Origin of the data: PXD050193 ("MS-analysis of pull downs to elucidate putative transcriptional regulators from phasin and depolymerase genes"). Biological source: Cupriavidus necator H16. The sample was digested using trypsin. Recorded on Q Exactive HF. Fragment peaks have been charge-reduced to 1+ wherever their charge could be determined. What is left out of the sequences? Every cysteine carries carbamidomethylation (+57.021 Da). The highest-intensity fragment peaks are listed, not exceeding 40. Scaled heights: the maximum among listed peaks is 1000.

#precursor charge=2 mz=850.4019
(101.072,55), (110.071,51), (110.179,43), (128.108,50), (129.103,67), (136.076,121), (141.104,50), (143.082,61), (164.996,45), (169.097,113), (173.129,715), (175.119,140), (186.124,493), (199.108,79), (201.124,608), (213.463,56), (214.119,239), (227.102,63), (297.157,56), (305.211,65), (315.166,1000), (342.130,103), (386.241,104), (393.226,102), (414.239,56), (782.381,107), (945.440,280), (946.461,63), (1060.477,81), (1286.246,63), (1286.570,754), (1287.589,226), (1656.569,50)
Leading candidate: TVNVPEDYPYEAFR
Assignment confidence: confident
Other possibilities: -
PTMs: none; Elemental formula: C78H110N18O25; Calculated mass: 1698.7890 Da; Mass error: +0.2 ppm; Matched intensity: 83%; Observed mass: 1698.789 Da; Residues the ladder does not order: T1-V2, P5-E6, P9-E11, A12-F13
Interpreted peaks: immonium Y = 136.08; a(2)+ = 173.13; y(1)+ = 175.12; VN-CO internal = 186.12; PE-CO internal = 199.11; b(2)+ = 201.12; VN internal = 214.12; PE internal = 227.10; b(3)-H2O+ = 297.16; b(3)+ = 315.17; PED internal = 342.13; a(4)+ = 386.24; y(3)+ = 393.23; b(4)+ = 414.24; y(6)+ = 782.38; y(7)+ = 945.44; y(8)+ = 1060.48; y(10)+ = 1286.57